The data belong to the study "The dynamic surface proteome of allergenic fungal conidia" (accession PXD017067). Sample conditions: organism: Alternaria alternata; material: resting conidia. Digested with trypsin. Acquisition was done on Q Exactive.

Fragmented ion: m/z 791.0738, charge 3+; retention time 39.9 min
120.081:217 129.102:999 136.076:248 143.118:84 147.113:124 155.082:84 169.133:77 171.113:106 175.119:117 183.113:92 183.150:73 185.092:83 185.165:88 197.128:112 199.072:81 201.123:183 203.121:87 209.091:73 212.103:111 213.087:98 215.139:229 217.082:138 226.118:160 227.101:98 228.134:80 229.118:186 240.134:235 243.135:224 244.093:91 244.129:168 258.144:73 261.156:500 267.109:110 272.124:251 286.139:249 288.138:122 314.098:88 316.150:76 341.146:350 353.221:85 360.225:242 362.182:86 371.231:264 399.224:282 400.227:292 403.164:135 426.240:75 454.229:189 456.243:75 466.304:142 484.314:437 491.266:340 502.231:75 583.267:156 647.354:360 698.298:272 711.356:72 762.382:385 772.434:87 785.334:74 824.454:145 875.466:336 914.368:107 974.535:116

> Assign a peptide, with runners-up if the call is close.
IEKIPGGEIEDSEVLDGVMVNK (confident, 99%)

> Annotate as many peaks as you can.
y1-18 (129.102) | y2 (261.156) | b4 (484.314) | y7 (762.382) | y6 (647.354) | int(PGGE) (341.146) | y4 (491.266) | y8 (875.466) | b3 (371.231) | int(DGV) (272.124) | int(LDG) (286.139) | y3 (360.225) | a2 (215.139) | b2 (243.135) | int(PGGEI) (454.229) | y2-17 (244.129) | b8 (824.454) | b4-18 (466.304) | int(DGVM) (403.164) | y1 (147.113) | int(GVM) (288.138) | y9 (974.535) | int(PGG) (212.103) | int(GGE) (244.093) | b3-18 (353.221) | int(SEV) (316.150)